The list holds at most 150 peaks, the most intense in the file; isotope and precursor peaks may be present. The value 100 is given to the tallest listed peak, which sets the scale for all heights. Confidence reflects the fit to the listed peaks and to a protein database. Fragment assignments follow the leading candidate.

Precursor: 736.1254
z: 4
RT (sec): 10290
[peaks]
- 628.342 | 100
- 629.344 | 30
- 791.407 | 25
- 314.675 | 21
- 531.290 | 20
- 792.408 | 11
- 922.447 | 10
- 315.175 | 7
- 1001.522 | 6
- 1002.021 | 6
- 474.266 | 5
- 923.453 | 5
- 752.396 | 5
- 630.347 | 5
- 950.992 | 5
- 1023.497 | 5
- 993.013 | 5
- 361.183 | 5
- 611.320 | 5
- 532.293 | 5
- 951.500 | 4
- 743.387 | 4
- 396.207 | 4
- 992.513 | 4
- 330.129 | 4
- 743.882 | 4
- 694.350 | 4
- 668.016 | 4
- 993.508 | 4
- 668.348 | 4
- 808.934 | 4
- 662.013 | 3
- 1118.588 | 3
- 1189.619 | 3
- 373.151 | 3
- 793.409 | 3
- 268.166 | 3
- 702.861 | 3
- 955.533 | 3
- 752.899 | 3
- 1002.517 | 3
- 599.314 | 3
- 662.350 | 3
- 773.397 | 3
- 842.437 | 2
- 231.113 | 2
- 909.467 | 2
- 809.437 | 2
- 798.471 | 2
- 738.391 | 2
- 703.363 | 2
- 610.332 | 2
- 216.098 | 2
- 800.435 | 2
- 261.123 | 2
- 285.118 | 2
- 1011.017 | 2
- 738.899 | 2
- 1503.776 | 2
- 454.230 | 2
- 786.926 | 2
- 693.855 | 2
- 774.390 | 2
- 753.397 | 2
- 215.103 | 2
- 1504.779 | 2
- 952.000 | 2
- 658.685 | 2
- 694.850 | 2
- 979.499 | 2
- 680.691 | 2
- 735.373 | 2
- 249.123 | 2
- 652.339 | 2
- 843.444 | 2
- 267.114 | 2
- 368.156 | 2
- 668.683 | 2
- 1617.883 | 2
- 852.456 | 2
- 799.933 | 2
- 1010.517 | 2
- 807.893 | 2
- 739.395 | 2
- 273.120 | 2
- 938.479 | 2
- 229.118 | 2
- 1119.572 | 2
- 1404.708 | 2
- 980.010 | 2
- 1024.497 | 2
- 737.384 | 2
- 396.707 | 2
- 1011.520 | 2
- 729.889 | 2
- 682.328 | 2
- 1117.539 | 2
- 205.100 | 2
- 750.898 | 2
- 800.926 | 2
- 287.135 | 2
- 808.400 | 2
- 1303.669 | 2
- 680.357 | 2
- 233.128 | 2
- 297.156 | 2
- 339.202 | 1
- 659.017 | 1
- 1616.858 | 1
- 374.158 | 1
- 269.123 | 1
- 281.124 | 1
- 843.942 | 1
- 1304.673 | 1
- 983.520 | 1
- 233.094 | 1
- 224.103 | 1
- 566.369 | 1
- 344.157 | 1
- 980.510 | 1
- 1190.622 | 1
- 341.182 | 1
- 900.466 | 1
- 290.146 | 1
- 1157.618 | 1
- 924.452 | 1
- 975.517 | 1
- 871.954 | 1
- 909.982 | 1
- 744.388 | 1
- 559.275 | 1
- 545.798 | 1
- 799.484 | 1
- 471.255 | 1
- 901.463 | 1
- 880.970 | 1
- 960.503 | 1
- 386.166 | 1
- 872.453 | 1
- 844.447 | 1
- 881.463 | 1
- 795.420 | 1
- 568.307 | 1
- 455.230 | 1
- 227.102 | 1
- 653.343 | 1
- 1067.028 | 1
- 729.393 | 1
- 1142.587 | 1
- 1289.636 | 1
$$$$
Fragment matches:
205.10 → int(TM-28)
215.10 → b2
216.10 → int(NT)
229.12 → int(DI)
233.09 → int(TM)
233.13 → int(YP-28)
261.12 → int(YP)
268.17 → int(PGI)
269.12 → int(ANT-18)
273.12 → y2-17
287.14 → int(ANT)
290.15 → y2
314.68 → y6^2+
315.18 → y6^2+ iso1
330.13 → b3
339.20 → int(PGIA)
344.16 → y3-17
361.18 → y3
396.21 → y7^2+
396.71 → y7^2+ iso1
454.23 → int(PGIAD)
455.23 → int(PGIAD) iso1
474.27 → y4
531.29 → y5
532.29 → y5 iso1
599.31 → b5
610.33 → y6-18
611.32 → y6-17
628.34 → y6
629.34 → y6 iso1
630.35 → y6 iso2
652.34 → b11^2+
693.86 → b12-18^2+
694.35 → b12-17^2+
694.85 → b12-17^2+ iso1
702.86 → b12^2+
703.36 → b12^2+ iso1
743.39 → b13-18^2+
743.88 → b13-18^2+ iso1
744.39 → b13-18^2+ iso2
752.40 → b13^2+
752.90 → b13^2+ iso1
753.40 → b13^2+ iso2
773.40 → y7-18
774.39 → y7-17
791.41 → y7
792.41 → y7 iso1
793.41 → y7 iso2
799.93 → b14-18^2+
800.44 → b14-17^2+
808.93 → b14^2+
809.44 → b14^2+ iso1
842.44 → b7
843.44 → b7 iso1
844.45 → b7 iso2
852.46 → b15^2+
871.95 → b16-18^2+
872.45 → b16-18^2+ iso1
880.97 → b16^2+
900.47 → b17-18^2+
909.47 → b17^2+
922.45 → y8
923.45 → y8 iso1
924.45 → y8 iso2
950.99 → b18-18^2+
951.50 → b18-18^2+ iso1
952.00 → b18-18^2+ iso2
955.53 → b8
1001.52 → b19-18^2+
1002.02 → b19-18^2+ iso1
1002.52 → b19-18^2+ iso2
1010.52 → b19^2+
1011.02 → b19^2+ iso1
1011.52 → b19^2+ iso2
1023.50 → y9
1024.50 → y9 iso1
1067.03 → b20-18^2+
1118.59 → b9
1189.62 → b10
1190.62 → b10 iso1
1303.67 → b11
1304.67 → b11 iso1
1404.71 → b12
1503.78 → b13
1504.78 → b13 iso1
1616.86 → b14
Sequence: DVDIRKDLYANTVLSGGTTMYPGIADR
Confidence: 99%
Modified residues: none
Molecular formula: C127H205N35O43S
Calculated monoisotopic mass: 2940.4651 Da
Mass error: +2.5 ppm
Share of listed intensity explained: 80%
Backbone bonds with an ion: 22 of 26
Neutral mass: 2940.472 Da

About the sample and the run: Taxonomy: Homo sapiens. Sample details: material: colon mucosa biopsy (sigmoid); clinical group: ulcerative colitis (non-inflamed tissue); method: nanoLC C18, Q Exactive Plus, positive DDA, label-free. How were the ions fragmented? By HCD.